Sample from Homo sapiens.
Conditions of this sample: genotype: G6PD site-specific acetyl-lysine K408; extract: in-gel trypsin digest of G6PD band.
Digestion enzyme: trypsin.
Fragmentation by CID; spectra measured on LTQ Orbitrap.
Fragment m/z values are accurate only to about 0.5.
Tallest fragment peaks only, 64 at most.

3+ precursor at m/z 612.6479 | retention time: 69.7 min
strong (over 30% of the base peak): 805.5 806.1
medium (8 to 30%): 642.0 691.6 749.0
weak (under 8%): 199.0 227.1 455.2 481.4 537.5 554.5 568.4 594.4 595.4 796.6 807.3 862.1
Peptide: LILDVFC[Propionamide]GSQMHFVR
Probability correct: 85%
Modified residues: propionamide on C7
Error: -0.2 ppm
Bonds covered: 7 of 14
Source protein: Glucose-6-phosphate 1-dehydrogenase (G6PD, P11413)
Position in protein: 440-454
Observed mass: 1834.922 Da
Peak identities: y8++ 481.4, y9++ 568.4, y10++ 642.0, y11++ 691.6, y12++ 749.0, y13++ 805.5, y13+++ 537.5, y14++ 862.1, b2 227.1, b4 455.2, b5 554.5, a2 199.0